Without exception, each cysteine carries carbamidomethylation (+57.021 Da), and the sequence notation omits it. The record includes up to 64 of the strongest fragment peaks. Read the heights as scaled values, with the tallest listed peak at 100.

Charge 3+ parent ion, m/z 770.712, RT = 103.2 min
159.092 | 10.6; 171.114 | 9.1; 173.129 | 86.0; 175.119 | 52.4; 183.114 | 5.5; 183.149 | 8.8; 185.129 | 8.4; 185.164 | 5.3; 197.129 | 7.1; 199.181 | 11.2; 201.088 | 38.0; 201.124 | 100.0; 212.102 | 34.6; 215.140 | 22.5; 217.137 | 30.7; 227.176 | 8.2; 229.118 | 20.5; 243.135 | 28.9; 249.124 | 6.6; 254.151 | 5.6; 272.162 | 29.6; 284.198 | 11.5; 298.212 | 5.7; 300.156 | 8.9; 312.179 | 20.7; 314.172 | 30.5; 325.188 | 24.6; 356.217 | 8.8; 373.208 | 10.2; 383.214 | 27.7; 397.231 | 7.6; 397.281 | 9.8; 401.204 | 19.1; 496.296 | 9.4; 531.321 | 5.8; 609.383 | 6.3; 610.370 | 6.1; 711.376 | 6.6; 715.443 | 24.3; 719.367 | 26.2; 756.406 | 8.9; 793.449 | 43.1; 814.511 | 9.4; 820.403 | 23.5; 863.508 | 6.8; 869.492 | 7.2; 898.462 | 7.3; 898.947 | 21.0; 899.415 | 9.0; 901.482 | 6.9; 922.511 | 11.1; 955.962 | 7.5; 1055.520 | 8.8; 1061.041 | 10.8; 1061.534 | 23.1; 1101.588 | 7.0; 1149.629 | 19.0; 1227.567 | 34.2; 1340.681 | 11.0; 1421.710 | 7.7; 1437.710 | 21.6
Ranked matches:
- SLAELGMGNPLGDDEW[Oxidation]LLAHR [75%]
- SLAELGM[Oxidation]GNPLGDDEWLLAHR [25%]
Taxon: Paracoccus denitrificans
Neutral mass: 2309.114 Da
Fragment matches for the leading candidate: 201.124 [b2], 173.129 [a2], 175.119 [y1], 201.088 [int. AE], 212.102 [int. NP], 1227.567 [y10], 314.172 [int. LAE], 272.162 [b3], 243.135 [int. EL], 383.214 [y3], 719.367 [y12++], 325.188 [int. NPL], 215.140 [int. EL-CO], 1437.710 [y12], 312.179 [y2], 401.204 [b4], 199.181 [int. LL-CO], 1340.681 [y11], 159.092 [imm W], 373.208 [a4], 496.296 [y4], 171.114 [int. LG], 300.156 [int. ELG], 1055.520 [y8], 185.129 [int. LA], 227.176 [int. LL], 609.383 [y5], 298.212 [int. LLA], 254.151 [b3-H2O], 183.114 [b2-H2O]

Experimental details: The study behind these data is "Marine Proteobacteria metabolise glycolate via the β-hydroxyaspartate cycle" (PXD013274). The sample originates from Paracoccus denitrificans PD1222. Sample conditions: strain: PD1222; material: cells; time: mid-exponential phase; extract: SDS lysate, tryptic peptides (SP3). Proteolytic enzyme: trypsin. The measurements were made on Q Exactive.